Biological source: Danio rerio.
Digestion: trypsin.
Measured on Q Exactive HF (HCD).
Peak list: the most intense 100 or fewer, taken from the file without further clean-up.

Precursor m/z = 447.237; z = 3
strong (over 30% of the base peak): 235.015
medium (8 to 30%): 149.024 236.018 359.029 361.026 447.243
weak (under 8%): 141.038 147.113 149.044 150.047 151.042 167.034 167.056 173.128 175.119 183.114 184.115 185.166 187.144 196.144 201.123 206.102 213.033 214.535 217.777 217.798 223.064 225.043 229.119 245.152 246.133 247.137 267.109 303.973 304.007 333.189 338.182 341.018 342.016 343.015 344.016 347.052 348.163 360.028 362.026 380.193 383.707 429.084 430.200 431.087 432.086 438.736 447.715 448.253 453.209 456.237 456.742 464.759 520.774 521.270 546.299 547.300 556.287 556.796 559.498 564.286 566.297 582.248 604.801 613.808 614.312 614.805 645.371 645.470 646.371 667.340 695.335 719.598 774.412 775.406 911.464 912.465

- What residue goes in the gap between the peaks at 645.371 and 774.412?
  A difference of 129.041 is observed; it matches glutamate (E), residue mass 129.043.

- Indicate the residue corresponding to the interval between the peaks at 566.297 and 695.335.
  The peaks are 129.038 apart, matching glutamate (E) with residue mass 129.043.

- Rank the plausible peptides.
  IDSIHEVVNTGR
Match probability: 99%
Close rivals: none

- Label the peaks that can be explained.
  175.119 -> y(1), 201.123 -> a(2), 229.119 -> b(2), 333.189 -> y(3), 430.200 -> y(4)-17, 456.237 -> y(8)^2, 456.742 -> y(8)^2 isotope, 546.299 -> y(5), 547.300 -> y(5) isotope, 556.287 -> y(10)^2, 566.297 -> b(5), 604.801 -> y(11)-18^2, 613.808 -> y(11)^2, 614.312 -> y(11)^2 isotope, 645.371 -> y(6), 646.371 -> y(6) isotope, 667.340 -> a(6), 695.335 -> b(6), 774.412 -> y(7), 911.464 -> y(8), 912.465 -> y(8) isotope

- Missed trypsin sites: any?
  No missed cleavages.

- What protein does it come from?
  MAGUK p55 subfamily member 6b isoform X1 (pals2b, A0A8M2BHB1), residues 459 to 470.

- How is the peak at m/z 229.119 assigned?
  m/z 229.119 corresponds to b(2), i.e. the first 2 residues (ID), charge 1+.

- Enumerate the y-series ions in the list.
  y1, y3, y5, y6, y7, y8, y10 and y11.